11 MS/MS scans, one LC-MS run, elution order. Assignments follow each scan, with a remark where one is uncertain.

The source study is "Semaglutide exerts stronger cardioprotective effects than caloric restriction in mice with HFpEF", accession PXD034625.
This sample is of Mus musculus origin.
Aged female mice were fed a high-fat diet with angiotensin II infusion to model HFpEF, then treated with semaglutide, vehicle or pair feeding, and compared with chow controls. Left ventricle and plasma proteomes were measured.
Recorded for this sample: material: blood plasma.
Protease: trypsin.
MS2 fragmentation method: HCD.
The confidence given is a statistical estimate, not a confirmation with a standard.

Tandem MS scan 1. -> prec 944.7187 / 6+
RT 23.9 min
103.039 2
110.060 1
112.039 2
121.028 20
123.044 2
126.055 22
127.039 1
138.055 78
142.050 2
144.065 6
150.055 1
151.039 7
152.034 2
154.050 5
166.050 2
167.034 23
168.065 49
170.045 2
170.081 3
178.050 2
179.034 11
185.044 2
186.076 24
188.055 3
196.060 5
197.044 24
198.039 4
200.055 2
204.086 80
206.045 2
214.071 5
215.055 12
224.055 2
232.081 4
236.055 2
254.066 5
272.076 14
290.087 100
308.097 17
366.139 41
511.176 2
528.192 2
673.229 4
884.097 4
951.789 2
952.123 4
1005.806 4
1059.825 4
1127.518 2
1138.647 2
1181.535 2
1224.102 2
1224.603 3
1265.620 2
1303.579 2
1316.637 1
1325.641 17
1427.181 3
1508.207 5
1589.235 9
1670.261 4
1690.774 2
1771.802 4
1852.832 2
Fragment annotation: no assignments
Leading candidate: unassigned

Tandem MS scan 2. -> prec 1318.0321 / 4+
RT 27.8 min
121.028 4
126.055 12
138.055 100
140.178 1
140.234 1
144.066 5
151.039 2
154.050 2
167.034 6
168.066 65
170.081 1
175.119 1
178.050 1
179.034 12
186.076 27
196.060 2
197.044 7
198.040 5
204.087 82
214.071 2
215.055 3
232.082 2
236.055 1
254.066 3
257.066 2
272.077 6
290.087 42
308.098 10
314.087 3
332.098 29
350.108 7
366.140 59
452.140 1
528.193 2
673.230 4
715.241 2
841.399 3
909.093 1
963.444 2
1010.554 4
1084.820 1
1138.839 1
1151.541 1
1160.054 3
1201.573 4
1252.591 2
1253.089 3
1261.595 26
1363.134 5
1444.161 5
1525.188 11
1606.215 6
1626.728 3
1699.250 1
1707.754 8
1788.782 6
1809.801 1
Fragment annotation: no assignments
Leading candidate: no confident match

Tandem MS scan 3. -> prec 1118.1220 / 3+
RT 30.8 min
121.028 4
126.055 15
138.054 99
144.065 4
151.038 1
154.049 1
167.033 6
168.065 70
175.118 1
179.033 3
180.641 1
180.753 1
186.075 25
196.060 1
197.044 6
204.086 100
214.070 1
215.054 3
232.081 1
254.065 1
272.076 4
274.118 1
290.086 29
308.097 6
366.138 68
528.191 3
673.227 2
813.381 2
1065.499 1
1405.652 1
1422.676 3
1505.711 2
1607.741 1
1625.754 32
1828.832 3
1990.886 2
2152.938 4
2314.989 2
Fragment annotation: no assignments
Leading candidate: none found

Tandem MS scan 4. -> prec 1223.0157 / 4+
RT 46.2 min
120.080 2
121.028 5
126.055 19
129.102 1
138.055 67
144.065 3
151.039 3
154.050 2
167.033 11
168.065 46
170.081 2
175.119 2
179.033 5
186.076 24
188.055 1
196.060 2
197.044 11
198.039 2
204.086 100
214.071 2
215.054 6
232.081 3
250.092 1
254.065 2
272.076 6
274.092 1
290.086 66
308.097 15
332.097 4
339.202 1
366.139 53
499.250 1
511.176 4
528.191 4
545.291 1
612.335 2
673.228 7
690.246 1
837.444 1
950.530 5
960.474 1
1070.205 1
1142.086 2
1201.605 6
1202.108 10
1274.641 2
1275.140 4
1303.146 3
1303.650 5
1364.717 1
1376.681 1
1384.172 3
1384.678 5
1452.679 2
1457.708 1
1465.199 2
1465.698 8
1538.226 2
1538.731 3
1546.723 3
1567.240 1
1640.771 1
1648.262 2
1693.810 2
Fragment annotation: [(175.119, "y1"), (499.250, "b5"), (612.335, "b6"), (837.444, "b8"), (950.530, "b9"), (1364.717, "b13"), (138.055, "oxonium HexNAc fragment"), (144.065, "oxonium HexNAc fragment"), (168.065, "oxonium HexNAc-2H2O"), (186.076, "oxonium HexNAc-H2O"), (204.086, "oxonium HexNAc"), (290.086, "oxonium NeuGc-H2O"), (308.097, "oxonium NeuGc"), (366.139, "oxonium HexHexNAc"), (528.191, "oxonium Hex2HexNAc"), (1201.605, "Y1 2+"), (1274.641, "Y1+Fuc 2+"), (1303.146, "Y2 2+"), (1384.172, "Y3 2+"), (1465.199, "Y4 2+"), (339.202, "LPQ internal"), (1202.108, "Y1 2+ 13C"), (1275.140, "Y1+Fuc 2+ 13C"), (1303.650, "Y2 2+ 13C"), (1384.678, "Y3 2+ 13C")]
Leading candidate: LQEGALPQLPPGYPPHSGAN[+2689.9105]R [high]
Formula: C199H314N36O105
Error: -0.0 ppm
Cleavages seen: 6 of 20
Protein match: Histidine-rich glycoprotein (Hrg, Q9ESB3)

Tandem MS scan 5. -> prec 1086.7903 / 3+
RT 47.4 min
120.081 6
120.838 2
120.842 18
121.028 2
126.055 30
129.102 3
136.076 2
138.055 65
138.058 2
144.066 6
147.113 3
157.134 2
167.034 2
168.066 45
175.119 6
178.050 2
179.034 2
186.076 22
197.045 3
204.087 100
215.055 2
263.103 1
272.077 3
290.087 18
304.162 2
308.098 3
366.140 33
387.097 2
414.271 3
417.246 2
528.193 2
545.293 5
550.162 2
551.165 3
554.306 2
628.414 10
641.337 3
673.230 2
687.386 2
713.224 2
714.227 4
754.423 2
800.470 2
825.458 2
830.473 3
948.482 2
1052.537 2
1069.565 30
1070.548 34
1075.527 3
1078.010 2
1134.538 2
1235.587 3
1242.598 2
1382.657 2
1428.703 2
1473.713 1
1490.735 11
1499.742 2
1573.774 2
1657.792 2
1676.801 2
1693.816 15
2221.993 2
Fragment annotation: [(147.113, "y1"), (414.271, "y4"), (687.386, "y6"), (800.470, "y7"), (1075.527, "y9"), (129.102, "y1-H2O"), (138.055, "oxonium HexNAc fragment"), (144.066, "oxonium HexNAc fragment"), (168.066, "oxonium HexNAc-2H2O"), (186.076, "oxonium HexNAc-H2O"), (204.087, "oxonium HexNAc"), (290.087, "oxonium NeuGc-H2O"), (308.098, "oxonium NeuGc"), (366.140, "oxonium HexHexNAc"), (528.193, "oxonium Hex2HexNAc"), (1490.735, "Y0"), (1693.816, "Y1")]
Leading candidate: NSTLC[+57.0215]DLC[+57.0215]IGPLK carrying about 1768 Da of N-glycan of unsettled composition [high]

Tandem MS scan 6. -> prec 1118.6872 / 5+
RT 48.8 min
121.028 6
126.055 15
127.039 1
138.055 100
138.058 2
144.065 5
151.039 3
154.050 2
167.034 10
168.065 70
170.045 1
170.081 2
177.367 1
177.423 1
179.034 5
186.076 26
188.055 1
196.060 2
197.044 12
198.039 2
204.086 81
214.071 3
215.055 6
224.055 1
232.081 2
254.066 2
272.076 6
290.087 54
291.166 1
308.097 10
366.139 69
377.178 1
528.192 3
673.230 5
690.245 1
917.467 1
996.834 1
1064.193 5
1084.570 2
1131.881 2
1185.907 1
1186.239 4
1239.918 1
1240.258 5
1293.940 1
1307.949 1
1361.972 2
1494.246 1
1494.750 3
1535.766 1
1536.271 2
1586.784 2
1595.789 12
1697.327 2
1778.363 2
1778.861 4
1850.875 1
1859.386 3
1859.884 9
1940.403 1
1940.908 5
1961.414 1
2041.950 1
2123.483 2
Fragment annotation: no assignments
Leading candidate: not identified

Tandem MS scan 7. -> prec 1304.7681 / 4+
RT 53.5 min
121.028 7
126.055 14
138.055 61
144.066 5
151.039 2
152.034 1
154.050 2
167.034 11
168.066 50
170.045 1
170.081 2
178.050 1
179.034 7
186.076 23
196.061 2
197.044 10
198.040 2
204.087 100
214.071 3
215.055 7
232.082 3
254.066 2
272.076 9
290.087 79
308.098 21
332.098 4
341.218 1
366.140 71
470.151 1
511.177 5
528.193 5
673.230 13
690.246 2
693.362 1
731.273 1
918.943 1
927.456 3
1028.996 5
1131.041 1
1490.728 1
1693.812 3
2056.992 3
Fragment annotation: no assignments
Leading candidate: not identified

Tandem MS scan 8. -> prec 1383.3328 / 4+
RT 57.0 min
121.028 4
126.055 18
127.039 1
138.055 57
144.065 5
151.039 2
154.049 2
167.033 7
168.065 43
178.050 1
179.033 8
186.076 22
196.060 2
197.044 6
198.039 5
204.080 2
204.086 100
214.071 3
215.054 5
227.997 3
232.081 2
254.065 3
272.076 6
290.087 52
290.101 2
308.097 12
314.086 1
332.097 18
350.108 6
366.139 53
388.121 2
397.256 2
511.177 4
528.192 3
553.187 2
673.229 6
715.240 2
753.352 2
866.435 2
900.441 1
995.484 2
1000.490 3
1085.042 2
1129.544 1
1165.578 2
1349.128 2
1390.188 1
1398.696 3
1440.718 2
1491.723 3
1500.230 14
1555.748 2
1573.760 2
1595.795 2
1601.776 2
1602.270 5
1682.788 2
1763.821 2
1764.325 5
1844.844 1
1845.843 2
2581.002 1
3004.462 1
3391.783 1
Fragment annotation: [(397.256, "y3"), (900.441, "y8"), (1129.544, "y10"), (753.352, "b7"), (866.435, "b8"), (995.484, "b9"), (1165.578, "b11"), (1440.718, "b13"), (138.055, "oxonium HexNAc fragment"), (144.065, "oxonium HexNAc fragment"), (168.065, "oxonium HexNAc-2H2O"), (186.076, "oxonium HexNAc-H2O"), (204.086, "oxonium HexNAc"), (366.139, "oxonium HexHexNAc"), (528.192, "oxonium Hex2HexNAc"), (1000.490, "Y1 3+"), (1398.696, "Y0 2+"), (1500.230, "Y1 2+"), (1601.776, "Y2 2+"), (1682.788, "Y3 2+"), (1763.821, "Y4 2+"), (1844.844, "Y5 2+"), (1602.270, "Y2 2+ 13C"), (1764.325, "Y4 2+ 13C")]
Leading candidate: GDTHTQILEGLQFNLTQTSEADIHK carrying about 2733 Da of N-glycan of unsettled composition, taking the precursor as the M+1 isotope peak [high]

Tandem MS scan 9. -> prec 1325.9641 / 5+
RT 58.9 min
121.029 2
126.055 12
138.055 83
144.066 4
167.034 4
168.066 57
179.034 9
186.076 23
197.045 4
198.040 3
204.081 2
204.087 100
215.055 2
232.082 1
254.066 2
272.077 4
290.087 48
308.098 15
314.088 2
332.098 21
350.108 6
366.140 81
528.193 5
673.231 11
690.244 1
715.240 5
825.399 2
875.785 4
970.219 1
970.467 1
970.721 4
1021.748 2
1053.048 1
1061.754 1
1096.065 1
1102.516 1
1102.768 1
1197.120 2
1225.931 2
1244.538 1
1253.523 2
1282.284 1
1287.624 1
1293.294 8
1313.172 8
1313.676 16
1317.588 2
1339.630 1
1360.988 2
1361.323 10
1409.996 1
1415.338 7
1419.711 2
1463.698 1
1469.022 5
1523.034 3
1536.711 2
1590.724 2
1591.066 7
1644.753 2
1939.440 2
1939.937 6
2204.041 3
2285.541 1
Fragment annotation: no assignments
Leading candidate: unknown

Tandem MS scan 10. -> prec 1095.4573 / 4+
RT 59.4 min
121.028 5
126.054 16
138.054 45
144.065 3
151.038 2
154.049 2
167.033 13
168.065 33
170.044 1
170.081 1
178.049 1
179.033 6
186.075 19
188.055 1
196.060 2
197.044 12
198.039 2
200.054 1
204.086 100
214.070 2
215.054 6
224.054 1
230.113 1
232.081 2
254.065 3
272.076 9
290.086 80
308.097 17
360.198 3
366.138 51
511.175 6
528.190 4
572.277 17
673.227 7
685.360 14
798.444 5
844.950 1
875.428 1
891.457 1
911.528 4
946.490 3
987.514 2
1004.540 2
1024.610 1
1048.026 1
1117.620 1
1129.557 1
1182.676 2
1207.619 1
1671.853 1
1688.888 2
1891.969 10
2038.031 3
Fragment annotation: [(360.198, "y3"), (572.277, "y5"), (685.360, "y6"), (798.444, "y7"), (911.528, "y8"), (1024.610, "y9"), (1182.676, "y11"), (891.457, "b9"), (1004.540, "b10"), (1117.620, "b11"), (987.514, "b10-NH3"), (138.054, "oxonium HexNAc fragment"), (144.065, "oxonium HexNAc fragment"), (168.065, "oxonium HexNAc-2H2O"), (186.075, "oxonium HexNAc-H2O"), (204.086, "oxonium HexNAc"), (290.086, "oxonium NeuGc-H2O"), (308.097, "oxonium NeuGc"), (366.138, "oxonium HexHexNAc"), (528.190, "oxonium Hex2HexNAc"), (844.950, "Y0 2+"), (946.490, "Y1 2+"), (1048.026, "Y2 2+"), (1688.888, "Y0"), (1891.969, "Y1"), (2038.031, "Y1+Fuc"), (230.113, "ASA internal")]
Leading candidate: YTGN[+2689.9105]ASALLILPDQGR [high]
Formula: C175H284N28O100
Error: +0.1 ppm
Cleavages seen: 7 of 15
Protein match: Serine protease inhibitor A3K (Serpina3k, P07759)

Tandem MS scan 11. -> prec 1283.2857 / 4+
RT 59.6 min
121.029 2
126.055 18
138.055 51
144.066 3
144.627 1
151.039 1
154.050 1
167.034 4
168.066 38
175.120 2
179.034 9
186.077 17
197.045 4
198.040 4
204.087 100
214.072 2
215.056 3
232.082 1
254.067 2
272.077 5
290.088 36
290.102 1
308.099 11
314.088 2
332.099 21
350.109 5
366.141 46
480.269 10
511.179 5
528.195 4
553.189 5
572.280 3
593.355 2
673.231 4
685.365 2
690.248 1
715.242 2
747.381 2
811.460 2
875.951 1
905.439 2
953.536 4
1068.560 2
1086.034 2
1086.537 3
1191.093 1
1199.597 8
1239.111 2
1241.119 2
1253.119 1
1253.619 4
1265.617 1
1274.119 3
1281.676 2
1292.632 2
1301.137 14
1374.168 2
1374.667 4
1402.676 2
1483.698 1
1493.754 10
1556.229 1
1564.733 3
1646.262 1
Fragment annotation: [(175.120, "y1"), (480.269, "y4"), (593.355, "y5"), (811.460, "y7"), (953.536, "y9"), (1068.560, "y10"), (1281.676, "y12"), (1493.754, "y14"), (747.381, "y14 2+"), (875.951, "y17 2+"), (1086.034, "y21 2+"), (905.439, "b9"), (138.055, "oxonium HexNAc fragment"), (144.066, "oxonium HexNAc fragment"), (168.066, "oxonium HexNAc-2H2O"), (186.077, "oxonium HexNAc-H2O"), (204.087, "oxonium HexNAc"), (366.141, "oxonium HexHexNAc"), (528.195, "oxonium Hex2HexNAc"), (1199.597, "Y0 2+"), (1301.137, "Y1 2+"), (1402.676, "Y2 2+"), (1483.698, "Y3 2+"), (1564.733, "Y4 2+"), (1086.537, "y21 2+ 13C")]
Leading candidate: NISEGFSGIPDNVDAAFALPAHR carrying about 2732 Da of N-glycan of unsettled composition [high]